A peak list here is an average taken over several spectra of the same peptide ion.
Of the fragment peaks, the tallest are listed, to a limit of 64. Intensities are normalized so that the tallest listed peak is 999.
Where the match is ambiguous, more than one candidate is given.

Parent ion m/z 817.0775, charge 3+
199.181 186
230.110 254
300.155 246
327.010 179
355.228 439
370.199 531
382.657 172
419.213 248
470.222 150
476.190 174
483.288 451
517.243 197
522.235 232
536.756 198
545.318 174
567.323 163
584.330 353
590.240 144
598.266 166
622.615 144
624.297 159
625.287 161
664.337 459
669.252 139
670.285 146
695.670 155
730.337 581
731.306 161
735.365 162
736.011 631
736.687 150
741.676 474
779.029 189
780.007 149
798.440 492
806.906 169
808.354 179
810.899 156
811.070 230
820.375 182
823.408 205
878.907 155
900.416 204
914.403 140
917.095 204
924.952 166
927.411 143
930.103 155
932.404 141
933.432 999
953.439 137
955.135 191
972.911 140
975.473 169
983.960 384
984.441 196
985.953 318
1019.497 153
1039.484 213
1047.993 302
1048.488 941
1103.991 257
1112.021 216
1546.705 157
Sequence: LLQQTPDVVHQFYSEASTMVR (strong)
Chemical formula: C108H169N29O34S; Share of listed intensity explained: 36%
Peak assignments: a2 at 199.18, b3 at 355.23, LQQ internal at 370.20, b4 at 483.29, y9++ at 522.24, b5-NH3 at 567.32, b5 at 584.33, y6 at 664.34, y19+++ at 741.68, precursor-H2O+++ at 811.07, y16++ at 933.43, y17-NH3++ at 975.47, y17++ at 983.96, y18-NH3++ at 1039.48, y18++ at 1047.99, y19++ at 1112.02

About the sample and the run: Derived from Zea mays. How were the ions fragmented? By CID.